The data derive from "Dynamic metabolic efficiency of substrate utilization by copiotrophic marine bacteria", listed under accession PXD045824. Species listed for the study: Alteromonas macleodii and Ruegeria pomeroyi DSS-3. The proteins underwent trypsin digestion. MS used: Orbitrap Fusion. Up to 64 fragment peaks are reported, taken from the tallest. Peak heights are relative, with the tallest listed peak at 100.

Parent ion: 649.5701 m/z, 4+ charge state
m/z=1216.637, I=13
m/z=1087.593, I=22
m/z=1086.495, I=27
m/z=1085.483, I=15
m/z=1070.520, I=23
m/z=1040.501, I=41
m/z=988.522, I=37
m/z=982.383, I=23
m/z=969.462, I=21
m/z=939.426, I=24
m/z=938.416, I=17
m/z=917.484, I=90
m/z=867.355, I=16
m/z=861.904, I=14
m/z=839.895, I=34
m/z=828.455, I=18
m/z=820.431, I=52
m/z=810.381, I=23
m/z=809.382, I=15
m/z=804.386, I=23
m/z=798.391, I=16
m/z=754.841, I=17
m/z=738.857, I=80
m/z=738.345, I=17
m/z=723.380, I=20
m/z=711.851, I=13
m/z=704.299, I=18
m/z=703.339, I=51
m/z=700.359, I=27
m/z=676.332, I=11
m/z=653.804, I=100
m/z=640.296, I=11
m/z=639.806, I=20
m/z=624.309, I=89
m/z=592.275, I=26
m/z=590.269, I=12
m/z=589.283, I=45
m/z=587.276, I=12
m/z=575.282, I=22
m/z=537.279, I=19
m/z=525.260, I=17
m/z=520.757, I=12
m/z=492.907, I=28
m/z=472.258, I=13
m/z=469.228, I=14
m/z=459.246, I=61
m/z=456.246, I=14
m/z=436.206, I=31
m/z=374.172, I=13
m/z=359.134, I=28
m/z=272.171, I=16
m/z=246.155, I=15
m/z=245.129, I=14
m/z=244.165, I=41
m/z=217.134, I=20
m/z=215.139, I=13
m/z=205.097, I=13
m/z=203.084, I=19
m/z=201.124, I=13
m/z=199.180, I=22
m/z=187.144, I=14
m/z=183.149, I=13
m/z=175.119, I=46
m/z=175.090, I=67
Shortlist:
* AMPAETRDLGEAHEVAPPVSNFTR (90%)
Calculated monoisotopic mass: 2594.2547 Da; Precursor error: -1.3 ppm; Taxon: Ruegeria pomeroyi; Precursor neutral mass: 2594.251 Da; Residues whose order the peaks leave open: A1-M2, P3-H13, N21-T23
Annotated peaks: y1 at 175.119, y4 at 537.279, y5 at 624.309, y6 at 723.380, y7 at 820.431, y8 at 917.484, y8++ at 459.246, y9 at 988.522, y10 at 1087.593, y11 at 1216.637, y22+++ at 798.391, b2 at 203.084, b14++ at 754.841, b15++ at 804.386, b16++ at 839.895, a2 at 175.090
Further peaks fit a co-eluting peptide: LPFEAAEYEAR/2 at m/z 648.32, with y2 at 246.155, y6 at 738.345, y7 at 809.382, y8 at 938.416, y9 at 1085.483